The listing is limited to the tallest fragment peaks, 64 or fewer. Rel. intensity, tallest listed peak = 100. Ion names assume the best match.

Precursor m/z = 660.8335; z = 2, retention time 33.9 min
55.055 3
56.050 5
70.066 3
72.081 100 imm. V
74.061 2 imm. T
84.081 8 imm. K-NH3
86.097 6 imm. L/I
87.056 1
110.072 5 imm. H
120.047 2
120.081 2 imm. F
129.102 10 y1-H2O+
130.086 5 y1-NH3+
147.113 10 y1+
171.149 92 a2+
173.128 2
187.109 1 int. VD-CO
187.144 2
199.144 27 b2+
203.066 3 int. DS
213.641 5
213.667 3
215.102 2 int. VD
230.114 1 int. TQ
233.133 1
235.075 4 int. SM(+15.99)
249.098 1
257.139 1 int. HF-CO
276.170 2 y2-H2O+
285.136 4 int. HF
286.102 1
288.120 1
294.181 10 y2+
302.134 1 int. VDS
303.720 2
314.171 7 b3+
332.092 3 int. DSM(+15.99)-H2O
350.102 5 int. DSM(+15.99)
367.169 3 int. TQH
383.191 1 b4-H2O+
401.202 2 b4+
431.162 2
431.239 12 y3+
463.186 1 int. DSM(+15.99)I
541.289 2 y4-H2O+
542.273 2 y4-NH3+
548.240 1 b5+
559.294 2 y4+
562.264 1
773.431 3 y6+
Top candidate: VVDSM(+15.99)ITQHFK
Est. probability: 99%
Precursor mass error: -1.5 ppm
Matched intensity: 91%
Cleavages seen: 8 of 10
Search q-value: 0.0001
From protein: Phosphoketolase (FTRO_0080320, A0A3F3H105)
Position in protein: 510-520
Species: Fructobacillus tropaeoli
Stretches of unproven order: I6-T7

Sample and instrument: Material from Fructobacillus tropaeoli was analysed. Recorded for this sample: strain: CRL 2034; material: cell-free extract; medium: MRSf; time: 24 h growth; extract: size-exclusion chromatography selenium peak fraction, trypsin digest. Protein digestion was performed with trypsin. The instrument in this experiment was Q Exactive HF; ions were fragmented by HCD.